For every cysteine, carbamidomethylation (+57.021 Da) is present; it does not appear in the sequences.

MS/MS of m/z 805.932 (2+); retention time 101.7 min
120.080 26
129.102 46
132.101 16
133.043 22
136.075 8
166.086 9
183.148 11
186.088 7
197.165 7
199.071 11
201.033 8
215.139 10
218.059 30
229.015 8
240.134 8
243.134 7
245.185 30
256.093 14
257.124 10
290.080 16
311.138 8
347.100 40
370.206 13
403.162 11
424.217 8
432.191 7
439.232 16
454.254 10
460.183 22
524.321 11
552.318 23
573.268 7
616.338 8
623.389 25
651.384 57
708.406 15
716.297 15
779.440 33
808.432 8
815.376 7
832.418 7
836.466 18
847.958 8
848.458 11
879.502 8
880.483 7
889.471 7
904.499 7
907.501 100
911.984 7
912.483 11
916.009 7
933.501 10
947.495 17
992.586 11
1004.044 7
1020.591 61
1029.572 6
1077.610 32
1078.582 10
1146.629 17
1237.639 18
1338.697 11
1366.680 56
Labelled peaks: {"132.10": "y1 +L", "245.19": "y2 +L", "832.42": "y8", "439.23": "b3 +KYF", "552.32": "b4 +L", "651.38": "b5 +V", "708.41": "b6 +G", "779.44": "b7 +A", "836.47": "b8 +G", "907.50": "b9 +A", "454.25": "b9++", "1020.59": "b10 +I", "1077.61": "b11 +G", "1237.64": "b12 +C", "1366.68": "b13 +E", "573.27": "y5-H2O", "524.32": "a4", "623.39": "a5", "879.50": "a9", "992.59": "a10", "186.09": "int(GAG)", "215.14": "int(EL-CO)", "218.06": "int(GC)", "243.13": "int(EL)", "257.12": "int(GAGA)", "290.08": "int(CE)", "311.14": "int(YF)", "347.10": "int(GCE)", "403.16": "int(CEL)", "460.18": "int(IGCE)", "120.08": "imm(F)", "133.04": "imm(C(cam))", "136.08": "imm(Y)"}
Sequence: KYFLVGAGAIGCELL (secure, 99%)
Explained intensity: 70%
Cleavages seen: 12 of 14
Protein match: Ubiquitin-like modifier-activating enzyme 1 (UBA1, P22314)
Residues: 470-484
Taxon: Homo sapiens

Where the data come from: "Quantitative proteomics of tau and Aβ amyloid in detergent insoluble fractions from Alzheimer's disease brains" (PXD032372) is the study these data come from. Source organism: Homo sapiens. The digestion used Lys-N. Which instrument and fragmentation? Orbitrap Eclipse and HCD.